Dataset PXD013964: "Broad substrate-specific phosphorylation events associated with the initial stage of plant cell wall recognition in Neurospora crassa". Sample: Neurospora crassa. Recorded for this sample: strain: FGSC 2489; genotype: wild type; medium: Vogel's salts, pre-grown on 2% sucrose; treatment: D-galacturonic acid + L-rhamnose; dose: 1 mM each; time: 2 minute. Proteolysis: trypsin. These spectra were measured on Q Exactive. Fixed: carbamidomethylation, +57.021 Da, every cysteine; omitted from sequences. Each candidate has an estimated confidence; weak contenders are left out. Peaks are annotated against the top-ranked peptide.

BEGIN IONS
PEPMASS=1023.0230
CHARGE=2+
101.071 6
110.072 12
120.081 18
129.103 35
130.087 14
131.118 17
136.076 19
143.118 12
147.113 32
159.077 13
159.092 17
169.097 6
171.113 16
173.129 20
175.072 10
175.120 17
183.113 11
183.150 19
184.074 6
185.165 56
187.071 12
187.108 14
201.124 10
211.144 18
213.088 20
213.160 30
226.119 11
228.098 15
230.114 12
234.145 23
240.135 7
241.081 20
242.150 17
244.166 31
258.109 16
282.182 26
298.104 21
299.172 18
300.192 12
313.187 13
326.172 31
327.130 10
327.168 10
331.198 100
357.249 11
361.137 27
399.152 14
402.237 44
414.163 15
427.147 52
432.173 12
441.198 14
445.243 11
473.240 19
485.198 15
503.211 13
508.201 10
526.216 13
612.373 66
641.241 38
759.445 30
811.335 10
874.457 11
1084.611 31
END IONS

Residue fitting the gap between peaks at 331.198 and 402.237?
Gap: 71.039 | Match: alanine (A) | Residue mass: 71.037

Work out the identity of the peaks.
147.113 = y1 +K | 234.145 = y2 +S | 331.198 = y3 +P | 402.237 = y4 +A | 612.373 = y6 +PI | 759.445 = y7 +F | 1084.611 = y10 +PID | 213.160 = b2 +IV | 300.192 = b3 +S | 129.103 = y1-H2O | 130.087 = y1-NH3 | 313.187 = y3-H2O | 282.182 = b3-H2O | 185.165 = a2 | 258.109 = internal ADA | 326.172 = internal DPI | 361.137 = internal SSAD | 441.198 = internal DPID | 473.240 = internal PIDF | 120.081 = immonium F

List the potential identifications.
1. IVSSADAAMDPIDFPIAPSK (confidence 0.90)

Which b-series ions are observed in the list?
b2 and b3.

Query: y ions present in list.
y1, y2, y3, y4, y6, y7 and y10.

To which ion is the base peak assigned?
The identity of the m/z 331.198 peak is y3: the last 3 residues (PSK), charge 1+.

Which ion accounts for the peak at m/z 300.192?
What appears at m/z 300.192 is b3, namely the first 3 residues (IVS), charge 1+.